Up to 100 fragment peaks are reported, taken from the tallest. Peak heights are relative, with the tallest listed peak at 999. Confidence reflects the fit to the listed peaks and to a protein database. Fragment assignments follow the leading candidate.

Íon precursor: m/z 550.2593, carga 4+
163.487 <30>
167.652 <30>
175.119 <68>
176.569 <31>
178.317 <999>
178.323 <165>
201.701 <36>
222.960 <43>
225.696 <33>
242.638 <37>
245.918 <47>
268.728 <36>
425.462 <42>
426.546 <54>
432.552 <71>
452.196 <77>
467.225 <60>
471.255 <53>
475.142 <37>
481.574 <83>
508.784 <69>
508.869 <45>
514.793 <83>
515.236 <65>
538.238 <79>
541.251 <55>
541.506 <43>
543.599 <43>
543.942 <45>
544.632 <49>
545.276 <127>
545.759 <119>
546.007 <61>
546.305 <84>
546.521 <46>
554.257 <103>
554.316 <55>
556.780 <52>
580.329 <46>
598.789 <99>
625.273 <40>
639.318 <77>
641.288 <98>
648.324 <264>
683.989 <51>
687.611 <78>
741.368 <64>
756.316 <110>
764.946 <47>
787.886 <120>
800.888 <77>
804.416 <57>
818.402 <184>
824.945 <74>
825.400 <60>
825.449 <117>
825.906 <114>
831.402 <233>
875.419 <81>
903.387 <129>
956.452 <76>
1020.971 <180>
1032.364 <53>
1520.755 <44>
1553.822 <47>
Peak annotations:
m/z 175.119: y1 +R
m/z 467.225: y3 +YE
m/z 554.257: y4 +S
m/z 641.288: y5 +S
m/z 756.316: y6 +D
m/z 903.387: y7 +F
m/z 452.196: y7(2+)
m/z 538.238: z4
m/z 625.273: z5 +S
m/z 598.789: b11(2+)
m/z 648.324: b12(2+) +V
m/z 432.552: b12(3+)
m/z 481.574: b13(3+) +F
m/z 556.780: c10(2+)
m/z 787.886: c14(2+)
m/z 831.402: c15(2+) +S
m/z 956.452: c17(2+) +SY
m/z 1020.971: c18(2+) +E
m/z 639.318: b12-H2O(2+)
m/z 545.759: precursor-H2O(4+)
m/z 546.007: precursor-NH3(4+)
Possible peptides:
1. THYHGTLIDGTVFDSSYER (almost certain, 99%)
Modifications: none; Formula: C97H140N26O33; Calculated monoisotopic mass: 2197.0076 Da; Mass error: +0.2 ppm; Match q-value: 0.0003; Precursor neutral mass: 2197.008 Da

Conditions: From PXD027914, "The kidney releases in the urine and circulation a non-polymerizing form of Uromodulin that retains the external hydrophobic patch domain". Digestion enzyme: trypsin. The data were collected using EThcD fragmentation.